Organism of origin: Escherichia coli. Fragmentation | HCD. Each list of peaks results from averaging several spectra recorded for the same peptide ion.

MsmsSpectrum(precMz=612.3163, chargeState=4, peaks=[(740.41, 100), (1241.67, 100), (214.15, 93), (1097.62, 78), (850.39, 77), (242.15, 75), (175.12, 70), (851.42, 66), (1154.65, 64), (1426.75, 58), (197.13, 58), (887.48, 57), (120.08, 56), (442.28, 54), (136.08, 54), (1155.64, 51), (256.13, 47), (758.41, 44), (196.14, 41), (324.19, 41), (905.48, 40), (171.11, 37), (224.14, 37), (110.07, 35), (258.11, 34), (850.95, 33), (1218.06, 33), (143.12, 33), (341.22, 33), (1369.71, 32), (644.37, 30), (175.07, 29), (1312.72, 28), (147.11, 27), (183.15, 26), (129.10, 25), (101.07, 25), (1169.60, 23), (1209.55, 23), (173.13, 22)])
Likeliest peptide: NTGM(ox)TLLSSVGGASGPLFGTFFIR (prob. 90%)
Molecular formula: C110H172N28O33S
Matched intensity: 37%
Residues the ladder does not order: N1-V10, P16-L17, G19-I23
Assignments: 175.12 y1, 740.41 y6, 887.48 y7, 1097.62 y9, 1154.65 y10, 1241.67 y11, 1312.72 y12, 1369.71 y13, 1426.75 y14, 120.08 Imm-F, 1155.64 y10 iso1